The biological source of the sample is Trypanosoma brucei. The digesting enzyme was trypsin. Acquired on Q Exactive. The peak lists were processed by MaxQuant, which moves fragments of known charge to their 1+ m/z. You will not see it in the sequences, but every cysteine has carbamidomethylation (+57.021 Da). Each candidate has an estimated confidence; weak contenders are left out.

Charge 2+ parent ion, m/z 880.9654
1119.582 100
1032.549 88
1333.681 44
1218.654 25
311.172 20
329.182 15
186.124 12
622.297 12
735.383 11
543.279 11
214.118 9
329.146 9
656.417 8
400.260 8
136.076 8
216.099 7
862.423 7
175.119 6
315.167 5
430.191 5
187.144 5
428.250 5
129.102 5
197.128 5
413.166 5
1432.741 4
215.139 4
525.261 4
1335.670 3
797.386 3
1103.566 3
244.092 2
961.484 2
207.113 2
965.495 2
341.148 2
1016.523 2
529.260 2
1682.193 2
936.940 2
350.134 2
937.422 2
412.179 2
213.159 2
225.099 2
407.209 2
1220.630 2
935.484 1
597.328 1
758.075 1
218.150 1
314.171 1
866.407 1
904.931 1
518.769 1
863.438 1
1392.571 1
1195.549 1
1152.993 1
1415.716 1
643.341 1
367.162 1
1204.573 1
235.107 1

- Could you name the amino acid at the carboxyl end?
  Arginine (R)

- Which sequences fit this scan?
  ITNVDVSPTVISQMTR, 0.99

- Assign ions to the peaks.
  y10 at 1119.582, y9 at 1032.549, y12 at 1333.681, y11 at 1218.654, b3-18 at 311.172, b3 at 329.182, internal-NV-28 at 186.124, y5 at 622.297, y6 at 735.383, b5 at 543.279, internal-NV at 214.118, internal-NVD at 329.146, internal-TN at 216.099, y1 at 175.119, internal-TNV at 315.167, internal-TNVD at 430.191, a2 at 187.144, b4 at 428.250, b2-18 at 197.128, y13 at 1432.741, b2 at 215.139, b5-18 at 525.261, internal-VI at 213.159, y3 at 407.209, internal-VDV at 314.171, y13-17 at 1415.716

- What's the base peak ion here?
  Assignment for m/z 1119.582: y10, i.e. the last 10 residues (SPTVISQMTR), charge 1+.

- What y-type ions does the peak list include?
  y1, y3, y5, y6, y9, y10, y11, y12 and y13.

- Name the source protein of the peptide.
  Methyltransferase domain-containing protein (Tb07.21H15.580, Q57XQ9), residues 69 to 84.